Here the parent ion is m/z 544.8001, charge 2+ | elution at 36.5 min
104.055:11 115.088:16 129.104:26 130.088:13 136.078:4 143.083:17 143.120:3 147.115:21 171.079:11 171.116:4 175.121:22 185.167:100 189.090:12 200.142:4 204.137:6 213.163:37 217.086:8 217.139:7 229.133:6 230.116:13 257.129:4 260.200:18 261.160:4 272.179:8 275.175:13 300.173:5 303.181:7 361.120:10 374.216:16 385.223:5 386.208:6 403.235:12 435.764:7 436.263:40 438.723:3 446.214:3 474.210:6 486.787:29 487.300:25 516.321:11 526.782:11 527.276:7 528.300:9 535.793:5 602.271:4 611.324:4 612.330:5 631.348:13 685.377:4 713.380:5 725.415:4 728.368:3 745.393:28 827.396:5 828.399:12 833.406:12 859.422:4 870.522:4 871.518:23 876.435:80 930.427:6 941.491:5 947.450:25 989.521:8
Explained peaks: 147.12 is y1; 204.14 is y2; 275.18 is y3; 403.24 is y4; 516.32 is y5; 631.35 is y6; 745.39 is y7; 876.44 is y8; 438.72 is y8++; 989.52 is y9; 213.16 is b2; 129.10 is y1-H2O; 130.09 is y1-NH3; 385.22 is y4-H2O; 386.21 is y4-NH3; 728.37 is y7-NH3; 185.17 is a2; 535.79 is p-H2O++; 257.13 is int QAG; 361.12 is int MND; 474.21 is int IMND; 104.06 is M immonium
Candidate sequences: {"VIMNDIQAGK": "99%"}
Molecular formula: C46H81N13O15S; Calculated mass: 1087.5696 Da; Intensity explained: 49%; Measured neutral mass: 1087.586 Da

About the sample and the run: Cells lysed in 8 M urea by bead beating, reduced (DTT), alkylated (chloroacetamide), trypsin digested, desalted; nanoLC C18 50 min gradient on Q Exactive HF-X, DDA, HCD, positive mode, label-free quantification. Experimental condition: material: bacterial cells; medium: meat simulation medium; time: exponential growth phase. Protease for the digest: trypsin. Fragment spectra were generated by HCD and measured on Q Exactive HF-X.